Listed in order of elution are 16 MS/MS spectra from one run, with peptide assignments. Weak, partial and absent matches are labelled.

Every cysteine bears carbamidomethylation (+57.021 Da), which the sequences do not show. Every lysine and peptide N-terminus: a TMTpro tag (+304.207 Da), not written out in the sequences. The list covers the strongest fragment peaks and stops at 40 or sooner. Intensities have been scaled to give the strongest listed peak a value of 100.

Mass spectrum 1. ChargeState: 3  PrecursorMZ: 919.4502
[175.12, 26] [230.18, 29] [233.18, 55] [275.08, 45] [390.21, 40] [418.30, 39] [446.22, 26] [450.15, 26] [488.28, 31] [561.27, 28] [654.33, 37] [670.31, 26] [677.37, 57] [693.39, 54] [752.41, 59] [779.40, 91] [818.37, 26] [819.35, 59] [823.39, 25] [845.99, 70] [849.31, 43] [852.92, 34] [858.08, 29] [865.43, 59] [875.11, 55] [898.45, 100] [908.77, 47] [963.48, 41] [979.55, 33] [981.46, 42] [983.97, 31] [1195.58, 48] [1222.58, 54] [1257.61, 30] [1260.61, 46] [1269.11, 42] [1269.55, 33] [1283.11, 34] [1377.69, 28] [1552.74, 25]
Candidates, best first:
1. LCNSPSPQM(ox)NGKPCEGEAR	fairly high
Modified residues: oxidation on M9
Precursor error: -1.8 ppm
Source protein: Thrombospondin-1 (THBS1, P07996)
Observed mass: 2755.329 Da
Order not fixed by the main ion series: C2-S4, P5-S6, P7-N10, G11-C14, E15-A18
Labelled peaks:
m/z 175.12: y1
m/z 418.30: b1
m/z 561.27: y5
m/z 654.33: y9++
m/z 779.40: b4
m/z 963.48: b6
m/z 1283.11: b18-NH3++

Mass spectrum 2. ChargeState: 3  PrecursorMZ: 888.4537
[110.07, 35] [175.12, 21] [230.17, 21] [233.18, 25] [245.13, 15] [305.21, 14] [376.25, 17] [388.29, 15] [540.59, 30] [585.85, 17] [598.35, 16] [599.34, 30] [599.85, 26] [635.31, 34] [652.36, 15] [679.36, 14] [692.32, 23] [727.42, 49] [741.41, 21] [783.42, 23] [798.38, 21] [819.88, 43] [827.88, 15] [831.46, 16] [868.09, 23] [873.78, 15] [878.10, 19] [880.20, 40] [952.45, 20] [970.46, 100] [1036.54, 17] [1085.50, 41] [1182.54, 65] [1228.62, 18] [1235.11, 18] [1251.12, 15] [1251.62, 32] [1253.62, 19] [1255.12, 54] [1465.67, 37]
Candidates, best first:
1. ASESSKPWPDATYGTGSASR	high
Modified residues: only the fixed ones
Precursor error: -3.4 ppm
Source protein: Thyroid hormone receptor-associated protein 3 (THRAP3, Q9Y2W1)
Observed mass: 2662.339 Da
Order not fixed by the main ion series: S2-E3, S5-K6, P7-W8, A11-T12, G14-S19
Labelled peaks:
m/z 175.12: y1
m/z 245.13: y2-NH3
m/z 305.21: tag ion
m/z 376.25: b1
m/z 599.85: b6++
m/z 635.31: y7
m/z 679.36: b4
m/z 741.41: b8++
m/z 798.38: y8
m/z 952.45: y10-H2O
m/z 970.46: y10
m/z 1036.54: y17++
m/z 1085.50: y11
m/z 1182.54: y12
m/z 1465.67: y14

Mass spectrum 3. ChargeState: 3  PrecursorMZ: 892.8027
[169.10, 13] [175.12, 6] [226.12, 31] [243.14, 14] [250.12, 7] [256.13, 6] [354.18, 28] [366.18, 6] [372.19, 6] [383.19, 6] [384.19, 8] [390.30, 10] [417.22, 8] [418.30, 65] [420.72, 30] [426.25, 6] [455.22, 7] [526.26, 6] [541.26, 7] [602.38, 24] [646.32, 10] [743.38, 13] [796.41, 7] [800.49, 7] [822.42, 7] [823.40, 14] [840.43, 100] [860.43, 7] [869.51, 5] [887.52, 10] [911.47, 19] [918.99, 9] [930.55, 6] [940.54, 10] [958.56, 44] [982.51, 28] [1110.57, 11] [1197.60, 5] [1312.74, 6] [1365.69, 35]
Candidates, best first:
1. LPSPTSAPQQPASQAAPPTQGQGR	high
Modified residues: only the fixed ones
Precursor error: -3.3 ppm
Source protein: Synapsin-1 (SYN1, P17600)
Observed mass: 2675.386 Da
Order not fixed by the main ion series: P2-S3, P4-T5, P8-Q10, P11-A12, T19-Q20, G21-G23
Labelled peaks:
m/z 169.10: int. AP
m/z 175.12: y1
m/z 226.12: int. PQ
m/z 256.13: int. SAP
m/z 354.18: int. PQQ
m/z 372.19: y7++
m/z 383.19: int. PSPT
m/z 384.19: int. SAPQ
m/z 390.30: a1
m/z 417.22: y4
m/z 418.30: b1
m/z 420.72: y8++
m/z 455.22: int. PASQA
m/z 526.26: int. PASQAA
m/z 541.26: int. PSPTSA
m/z 602.38: b3
m/z 646.32: y6
m/z 743.38: y7
m/z 800.49: b5
m/z 822.42: y8-H2O
m/z 823.40: y8-NH3
m/z 840.43: y8
m/z 869.51: b6-H2O
m/z 887.52: b6
m/z 911.47: y9
m/z 930.55: a7
m/z 940.54: b7-H2O
m/z 958.56: b7
m/z 982.51: y10
m/z 1110.57: y11
m/z 1197.60: y12
m/z 1365.69: y14

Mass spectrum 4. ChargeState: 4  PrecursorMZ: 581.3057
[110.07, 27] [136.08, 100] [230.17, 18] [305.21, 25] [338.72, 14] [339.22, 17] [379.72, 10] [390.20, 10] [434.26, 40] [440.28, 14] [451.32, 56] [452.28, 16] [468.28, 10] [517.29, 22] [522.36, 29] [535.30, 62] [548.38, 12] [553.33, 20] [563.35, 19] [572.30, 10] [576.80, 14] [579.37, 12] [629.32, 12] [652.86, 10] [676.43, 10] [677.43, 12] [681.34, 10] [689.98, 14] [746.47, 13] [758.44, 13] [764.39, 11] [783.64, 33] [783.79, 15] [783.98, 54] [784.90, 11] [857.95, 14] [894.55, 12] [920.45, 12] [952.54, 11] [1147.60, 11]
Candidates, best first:
1. ETYGSGTQYHMQLAK	fairly high
Modified residues: only the fixed ones
Precursor error: -1.5 ppm
Source protein: Vacuolar protein-sorting-associated protein 36 (VPS36, Q86VN1)
Observed mass: 2321.194 Da
Order not fixed by the main ion series: Y3-L13
Labelled peaks:
m/z 110.07: immonium H
m/z 136.08: immonium Y
m/z 305.21: tag ion
m/z 434.26: b1
m/z 451.32: y1
m/z 517.29: b2-H2O
m/z 522.36: y2
m/z 535.30: b2
m/z 576.80: precursor-H2O++++
m/z 746.47: y4-NH3

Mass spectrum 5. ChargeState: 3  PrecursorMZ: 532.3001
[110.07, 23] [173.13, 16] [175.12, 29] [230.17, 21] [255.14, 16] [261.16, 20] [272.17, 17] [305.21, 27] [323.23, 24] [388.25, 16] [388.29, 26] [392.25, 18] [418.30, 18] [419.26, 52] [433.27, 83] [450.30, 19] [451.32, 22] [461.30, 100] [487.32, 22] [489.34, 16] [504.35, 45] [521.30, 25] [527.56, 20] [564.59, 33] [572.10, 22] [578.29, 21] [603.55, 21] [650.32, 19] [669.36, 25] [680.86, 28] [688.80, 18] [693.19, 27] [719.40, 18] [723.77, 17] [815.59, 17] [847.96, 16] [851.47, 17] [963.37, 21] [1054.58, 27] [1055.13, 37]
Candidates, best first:
1. QQASILSQYPR	medium
Observed mass: 1593.878 Da
Labelled peaks:
m/z 175.12: y1
m/z 255.14: y2-NH3
m/z 272.17: y2
m/z 305.21: tag ion
m/z 433.27: b1
m/z 650.32: y5
m/z 719.40: b4

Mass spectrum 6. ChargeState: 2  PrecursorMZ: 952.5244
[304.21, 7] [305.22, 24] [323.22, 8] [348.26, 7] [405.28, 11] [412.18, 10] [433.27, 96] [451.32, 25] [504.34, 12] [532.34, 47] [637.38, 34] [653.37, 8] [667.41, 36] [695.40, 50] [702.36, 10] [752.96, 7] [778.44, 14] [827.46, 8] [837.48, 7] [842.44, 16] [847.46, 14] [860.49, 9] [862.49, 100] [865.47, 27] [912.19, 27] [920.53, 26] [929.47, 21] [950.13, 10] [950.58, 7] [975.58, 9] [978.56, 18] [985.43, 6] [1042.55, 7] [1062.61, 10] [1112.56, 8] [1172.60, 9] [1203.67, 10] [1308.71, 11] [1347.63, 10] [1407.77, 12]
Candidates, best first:
1. QVYM(ox)SLPQGEK	high
Modified residues: oxidation on M4
Precursor error: -1.5 ppm
Source protein: Glutamine synthetase (GLUL, P15104)
Observed mass: 1903.034 Da
Order not fixed by the main ion series: P7-Q8, G9-E10
Labelled peaks:
m/z 305.22: tag ion
m/z 405.28: a1
m/z 412.18: int. PQGE
m/z 433.27: b1
m/z 451.32: y1
m/z 504.34: a2
m/z 532.34: b2
m/z 637.38: y3
m/z 667.41: a3
m/z 695.40: b3
m/z 778.44: b4-CH4SO
m/z 842.44: b4
m/z 862.49: y5
m/z 865.47: b5-CH4SO
m/z 920.53: precursor-CH4SO++
m/z 929.47: b5
m/z 975.58: y6
m/z 978.56: b6-CH4SO
m/z 1042.55: b6
m/z 1062.61: y7
m/z 1203.67: b8-CH4SO
m/z 1308.71: y9-CH4SO

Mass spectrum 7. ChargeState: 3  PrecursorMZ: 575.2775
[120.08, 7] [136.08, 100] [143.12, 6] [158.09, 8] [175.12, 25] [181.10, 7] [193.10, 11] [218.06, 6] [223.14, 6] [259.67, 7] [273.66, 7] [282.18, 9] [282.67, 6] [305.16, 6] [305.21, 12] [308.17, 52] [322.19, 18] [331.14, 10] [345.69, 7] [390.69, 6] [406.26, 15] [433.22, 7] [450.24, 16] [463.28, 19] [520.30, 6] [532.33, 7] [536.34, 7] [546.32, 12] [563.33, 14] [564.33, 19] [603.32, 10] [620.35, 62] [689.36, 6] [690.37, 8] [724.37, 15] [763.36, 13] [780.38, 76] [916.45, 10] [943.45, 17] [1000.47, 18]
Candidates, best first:
1. TGTCGYCGLQFR	high
Modified residues: only the fixed ones
Precursor error: -2.1 ppm
Source protein: NADH dehydrogenase [ubiquinone] iron-sulfur protein 6, mitochondrial (NDUFS6, O75380)
Observed mass: 1722.811 Da
Order not fixed by the main ion series: none
Labelled peaks:
m/z 120.08: immonium F
m/z 136.08: immonium Y
m/z 158.09: y1-NH3
m/z 175.12: y1
m/z 218.06: int. CG
m/z 305.16: y2-NH3
m/z 305.21: tag ion
m/z 322.19: y2
m/z 331.14: int. CGL
m/z 390.69: y6++
m/z 406.26: b1
m/z 433.22: y3-NH3
m/z 450.24: y3
m/z 463.28: b2
m/z 536.34: a3
m/z 546.32: b3-H2O
m/z 563.33: y4
m/z 564.33: b3
m/z 603.32: y5-NH3
m/z 620.35: y5
m/z 724.37: b4
m/z 763.36: y6-NH3
m/z 780.38: y6
m/z 943.45: y7
m/z 1000.47: y8

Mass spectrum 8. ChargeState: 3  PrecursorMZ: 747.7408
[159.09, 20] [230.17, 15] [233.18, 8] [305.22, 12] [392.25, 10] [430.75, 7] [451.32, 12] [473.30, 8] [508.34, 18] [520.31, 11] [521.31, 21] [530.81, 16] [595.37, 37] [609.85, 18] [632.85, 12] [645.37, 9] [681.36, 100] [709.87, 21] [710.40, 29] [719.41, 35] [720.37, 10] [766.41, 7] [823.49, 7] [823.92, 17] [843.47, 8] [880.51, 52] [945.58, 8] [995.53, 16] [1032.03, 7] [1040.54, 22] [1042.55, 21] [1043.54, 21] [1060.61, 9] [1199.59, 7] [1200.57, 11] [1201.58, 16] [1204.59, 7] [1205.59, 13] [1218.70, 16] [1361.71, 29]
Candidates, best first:
1. NRPTSISWDGLDSGK	high
Modified residues: only the fixed ones
Precursor error: -1.8 ppm
Source protein: Phosphatidylethanolamine-binding protein 1 (PEBP1, P30086)
Observed mass: 2240.201 Da
Order not fixed by the main ion series: N1-S5, I6-S7
Labelled peaks:
m/z 159.09: immonium W
m/z 305.22: tag ion
m/z 430.75: b5++
m/z 451.32: y1
m/z 508.34: y2
m/z 530.81: b7++
m/z 595.37: y3
m/z 681.36: b9++
m/z 709.87: b10++
m/z 710.40: y4
m/z 766.41: b11++
m/z 823.49: y5
m/z 823.92: b12++
m/z 843.47: b5-NH3
m/z 880.51: y6
m/z 995.53: y7
m/z 1060.61: b7
m/z 1361.71: b9

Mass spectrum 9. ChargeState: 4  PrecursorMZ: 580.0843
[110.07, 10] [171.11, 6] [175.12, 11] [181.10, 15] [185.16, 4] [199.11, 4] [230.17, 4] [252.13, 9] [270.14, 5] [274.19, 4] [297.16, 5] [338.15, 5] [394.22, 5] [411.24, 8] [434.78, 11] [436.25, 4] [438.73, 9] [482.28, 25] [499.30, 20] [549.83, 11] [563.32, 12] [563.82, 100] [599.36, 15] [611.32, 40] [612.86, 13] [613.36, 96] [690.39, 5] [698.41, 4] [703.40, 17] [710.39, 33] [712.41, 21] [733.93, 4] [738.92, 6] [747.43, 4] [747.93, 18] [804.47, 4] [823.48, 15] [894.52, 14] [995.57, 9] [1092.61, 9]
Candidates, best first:
1. MKEEVPTALVEAHVR	high
Modified residues: only the fixed ones
Precursor error: -1.7 ppm
Source protein: SWI/SNF complex subunit SMARCC2 (SMARCC2, Q8TAQ2)
Observed mass: 2316.308 Da
Order not fixed by the main ion series: none
Labelled peaks:
m/z 110.07: immonium H
m/z 171.11: int. PT-CO
m/z 175.12: y1
m/z 181.10: int. PT-H2O
m/z 199.11: int. PT
m/z 252.13: int. PTA-H2O
m/z 270.14: int. PTA
m/z 274.19: y2
m/z 297.16: y5-H2O++
m/z 338.15: int. EAH
m/z 394.22: y3-NH3
m/z 411.24: y3
m/z 434.78: b2++
m/z 436.25: b1
m/z 482.28: y4
m/z 499.30: b3++
m/z 563.82: b4++
m/z 611.32: y5
m/z 613.36: b5++
m/z 703.40: b7-H2O++
m/z 710.39: y6
m/z 712.41: b7++
m/z 738.92: b8-H2O++
m/z 747.93: b8++
m/z 804.47: b9++
m/z 823.48: y7
m/z 894.52: y8
m/z 995.57: y9
m/z 1092.61: y10

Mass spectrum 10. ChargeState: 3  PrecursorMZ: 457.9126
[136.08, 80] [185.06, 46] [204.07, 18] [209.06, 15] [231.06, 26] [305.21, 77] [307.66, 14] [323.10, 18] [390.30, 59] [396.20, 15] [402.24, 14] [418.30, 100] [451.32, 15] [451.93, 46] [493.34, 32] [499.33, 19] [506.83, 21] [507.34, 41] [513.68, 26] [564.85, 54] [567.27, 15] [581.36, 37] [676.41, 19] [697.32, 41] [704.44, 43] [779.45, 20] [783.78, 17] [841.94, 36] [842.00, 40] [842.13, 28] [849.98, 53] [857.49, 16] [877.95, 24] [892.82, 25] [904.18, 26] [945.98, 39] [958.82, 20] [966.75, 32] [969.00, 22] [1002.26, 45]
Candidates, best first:
1. M(ox)DELQLFR	fairly high
Modified residues: oxidation on M1
Precursor error: -2.1 ppm
Source protein: Transitional endoplasmic reticulum ATPase (VCP, P55072)
Observed mass: 1370.716 Da
Order not fixed by the main ion series: M1-D2, L4-R8
Labelled peaks:
m/z 305.21: tag ion
m/z 567.27: b2
m/z 676.41: y5

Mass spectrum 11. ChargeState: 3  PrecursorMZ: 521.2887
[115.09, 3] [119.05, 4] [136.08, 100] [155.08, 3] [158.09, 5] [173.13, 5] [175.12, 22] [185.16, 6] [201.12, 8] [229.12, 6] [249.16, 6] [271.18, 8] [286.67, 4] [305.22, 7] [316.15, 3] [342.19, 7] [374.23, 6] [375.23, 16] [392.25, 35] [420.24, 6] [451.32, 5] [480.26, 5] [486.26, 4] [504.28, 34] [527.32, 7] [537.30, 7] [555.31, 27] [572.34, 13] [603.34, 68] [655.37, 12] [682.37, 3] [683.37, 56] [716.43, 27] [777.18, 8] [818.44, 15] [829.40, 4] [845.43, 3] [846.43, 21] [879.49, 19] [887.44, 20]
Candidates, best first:
1. SYQYLVESIR	high
Modified residues: only the fixed ones
Precursor error: -1.9 ppm
Source protein: 2-methoxy-6-polyprenyl-1,4-benzoquinol methylase, mitochondrial (COQ5, Q5HYK3)
Observed mass: 1560.844 Da
Order not fixed by the main ion series: S8-I9
Labelled peaks:
m/z 136.08: immonium Y
m/z 158.09: y1-NH3
m/z 173.13: int. SI-CO
m/z 175.12: y1
m/z 201.12: int. SI
m/z 229.12: int. VE
m/z 271.18: y2-NH3
m/z 316.15: int. VES
m/z 375.23: y3
m/z 392.25: b1
m/z 486.26: y4-H2O
m/z 504.28: y4
m/z 527.32: a2
m/z 537.30: b2-H2O
m/z 555.31: b2
m/z 603.34: y5
m/z 655.37: a3
m/z 683.37: b3
m/z 716.43: y6
m/z 818.44: a4
m/z 829.40: b4-NH3
m/z 846.43: b4
m/z 879.49: y7

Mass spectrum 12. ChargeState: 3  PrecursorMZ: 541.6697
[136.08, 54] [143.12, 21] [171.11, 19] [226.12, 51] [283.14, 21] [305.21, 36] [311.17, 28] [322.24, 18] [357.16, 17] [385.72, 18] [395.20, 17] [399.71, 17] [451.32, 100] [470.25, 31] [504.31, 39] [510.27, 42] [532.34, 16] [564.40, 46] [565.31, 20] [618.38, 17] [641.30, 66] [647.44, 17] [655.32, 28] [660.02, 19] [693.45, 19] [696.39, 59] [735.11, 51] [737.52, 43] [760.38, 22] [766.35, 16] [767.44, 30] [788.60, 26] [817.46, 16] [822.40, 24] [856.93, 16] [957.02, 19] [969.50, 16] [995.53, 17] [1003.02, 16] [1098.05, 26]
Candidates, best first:
1. AQLEALELK	high
Modified residues: only the fixed ones
Precursor error: -1.7 ppm
Source protein: Probable helicase with zinc finger domain (HELZ, P42694)
Observed mass: 1621.987 Da
Order not fixed by the main ion series: A1-Q2, L3-L6
Labelled peaks:
m/z 305.21: tag ion
m/z 451.32: y1
m/z 504.31: b2
m/z 564.40: y2
m/z 693.45: y3

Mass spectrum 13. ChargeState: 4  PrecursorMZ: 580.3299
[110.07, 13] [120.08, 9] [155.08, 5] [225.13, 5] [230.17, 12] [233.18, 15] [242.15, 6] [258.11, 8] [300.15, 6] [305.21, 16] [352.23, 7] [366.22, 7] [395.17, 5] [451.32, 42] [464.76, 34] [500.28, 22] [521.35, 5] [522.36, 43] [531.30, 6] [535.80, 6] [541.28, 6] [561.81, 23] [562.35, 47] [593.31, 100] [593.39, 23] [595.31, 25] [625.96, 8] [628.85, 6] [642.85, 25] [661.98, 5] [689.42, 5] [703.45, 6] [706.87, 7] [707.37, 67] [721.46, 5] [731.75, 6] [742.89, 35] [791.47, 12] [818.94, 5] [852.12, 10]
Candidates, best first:
1. ELMLHAADVEALQAAK	high
Modified residues: only the fixed ones
Precursor error: -2.4 ppm
Source protein: Nucleoprotein TPR (TPR, P12270)
Observed mass: 2317.290 Da
Order not fixed by the main ion series: E1-L4, L12-Q13
Labelled peaks:
m/z 110.07: immonium H
m/z 242.15: int. LQ
m/z 258.11: int. AAD
m/z 300.15: int. VEA
m/z 305.21: tag ion
m/z 395.17: int. HAAD
m/z 451.32: y1
m/z 464.76: b5++
m/z 500.28: b6++
m/z 522.36: y2
m/z 535.80: b7++
m/z 593.31: b8++
m/z 593.39: y3
m/z 642.85: b9++
m/z 707.37: b10++
m/z 742.89: b11++
m/z 791.47: b4

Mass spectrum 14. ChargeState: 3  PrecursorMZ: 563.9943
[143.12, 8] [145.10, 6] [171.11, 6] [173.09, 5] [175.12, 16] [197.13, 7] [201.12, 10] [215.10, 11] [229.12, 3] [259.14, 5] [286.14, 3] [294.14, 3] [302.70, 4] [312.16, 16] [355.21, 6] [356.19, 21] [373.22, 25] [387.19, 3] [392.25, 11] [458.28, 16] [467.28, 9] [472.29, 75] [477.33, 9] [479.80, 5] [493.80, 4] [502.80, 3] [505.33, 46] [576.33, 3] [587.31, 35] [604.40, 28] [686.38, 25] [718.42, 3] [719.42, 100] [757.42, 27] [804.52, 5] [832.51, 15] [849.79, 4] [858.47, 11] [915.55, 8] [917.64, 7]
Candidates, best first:
1. SLVDLTAVDVPTR	high
Modified residues: only the fixed ones
Precursor error: -1.3 ppm
Source protein: NADH dehydrogenase [ubiquinone] iron-sulfur protein 3, mitochondrial (NDUFS3, O75489)
Observed mass: 1688.961 Da
Order not fixed by the main ion series: P11-T12
Labelled peaks:
m/z 143.12: int. AV-CO
m/z 145.10: int. TA-CO
m/z 171.11: int. AV
m/z 173.09: int. TA
m/z 175.12: y1
m/z 197.13: int. VP
m/z 201.12: int. DL-CO
m/z 215.10: int. VD
m/z 229.12: int. DL
m/z 259.14: y2-NH3
m/z 286.14: int. AVD
m/z 312.16: int. DVP
m/z 355.21: y3-H2O
m/z 356.19: y3-NH3
m/z 373.22: y3
m/z 387.19: int. TAVD
m/z 392.25: b1
m/z 472.29: y4
m/z 477.33: a2
m/z 505.33: b2
m/z 587.31: y5
m/z 604.40: b3
m/z 686.38: y6
m/z 719.42: b4
m/z 757.42: y7
m/z 804.52: a5
m/z 832.51: b5
m/z 858.47: y8
m/z 915.55: b6-H2O

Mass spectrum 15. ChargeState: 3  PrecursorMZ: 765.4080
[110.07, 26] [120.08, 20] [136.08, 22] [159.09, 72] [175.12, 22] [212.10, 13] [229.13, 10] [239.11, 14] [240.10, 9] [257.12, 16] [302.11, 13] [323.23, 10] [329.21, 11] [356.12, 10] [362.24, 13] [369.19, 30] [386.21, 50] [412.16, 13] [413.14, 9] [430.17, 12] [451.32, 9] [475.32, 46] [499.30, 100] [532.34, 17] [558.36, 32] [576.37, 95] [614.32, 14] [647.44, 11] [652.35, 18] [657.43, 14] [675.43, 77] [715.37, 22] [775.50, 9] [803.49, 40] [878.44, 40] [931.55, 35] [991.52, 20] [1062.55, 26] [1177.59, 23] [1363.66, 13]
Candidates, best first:
1. GLTVQQWDALYTDLPNR	high
Modified residues: only the fixed ones
Precursor error: -0.2 ppm
Source protein: Phosphoacetylglucosamine mutase (PGM3, O95394)
Observed mass: 2293.202 Da
Order not fixed by the main ion series: P15-N16
Labelled peaks:
m/z 136.08: immonium Y
m/z 159.09: immonium W
m/z 175.12: y1
m/z 212.10: int. PN
m/z 229.13: int. QQ-CO
m/z 257.12: int. QQ
m/z 302.11: int. WD
m/z 362.24: b1
m/z 369.19: y3-NH3
m/z 386.21: y3
m/z 430.17: int. QWD
m/z 475.32: b2
m/z 499.30: y4
m/z 558.36: b3-H2O
m/z 576.37: b3
m/z 614.32: y5
m/z 647.44: a4
m/z 657.43: b4-H2O
m/z 675.43: b4
m/z 715.37: y6
m/z 775.50: a5
m/z 803.49: b5
m/z 878.44: y7
m/z 931.55: b6
m/z 991.52: y8
m/z 1062.55: y9
m/z 1177.59: y10
m/z 1363.66: y11

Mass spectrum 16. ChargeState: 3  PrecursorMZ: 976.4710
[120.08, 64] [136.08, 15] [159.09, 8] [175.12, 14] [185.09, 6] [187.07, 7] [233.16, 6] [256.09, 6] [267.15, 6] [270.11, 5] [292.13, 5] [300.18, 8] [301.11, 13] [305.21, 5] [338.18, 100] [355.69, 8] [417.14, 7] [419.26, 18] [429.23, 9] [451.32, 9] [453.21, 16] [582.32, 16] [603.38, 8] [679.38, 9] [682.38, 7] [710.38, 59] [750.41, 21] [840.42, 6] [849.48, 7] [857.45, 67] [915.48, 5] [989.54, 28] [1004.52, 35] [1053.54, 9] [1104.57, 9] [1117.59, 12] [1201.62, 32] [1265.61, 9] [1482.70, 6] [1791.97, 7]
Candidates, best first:
1. NYQFFIGENMNPDGM(ox)VALLDYR	high
Modified residues: oxidation on M15
Precursor error: -1.5 ppm
Source protein: Translationally-controlled tumor protein (TPT1, P13693)
Observed mass: 2926.391 Da
Order not fixed by the main ion series: G7-N11, P12-D13, G14-M15
Labelled peaks:
m/z 120.08: immonium F
m/z 136.08: immonium Y
m/z 175.12: y1
m/z 187.07: int. GE
m/z 270.11: int. PDG
m/z 292.13: int. YQ
m/z 301.11: int. GEN
m/z 305.21: tag ion
m/z 338.18: y2
m/z 417.14: int. PDGM(ox)
m/z 419.26: b1
m/z 453.21: y3
m/z 582.32: b2
m/z 679.38: y5
m/z 682.38: a3
m/z 710.38: b3
m/z 750.41: y6
m/z 840.42: b4-NH3
m/z 849.48: y7
m/z 857.45: b4
m/z 989.54: y9-CH4SO
m/z 1004.52: b5
m/z 1053.54: y9
m/z 1104.57: y10-CH4SO
m/z 1117.59: b6
m/z 1201.62: y11-CH4SO
m/z 1265.61: y11

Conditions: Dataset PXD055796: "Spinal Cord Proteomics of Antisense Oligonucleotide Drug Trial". Sample source (organism): Homo sapiens. Sample details: run type: fraction series; material: spinal cord tissue; extract: high-pH reversed-phase peptide fraction; fraction: 86. Protein digestion was performed with trypsin. Acquired on Orbitrap Astral with HCD.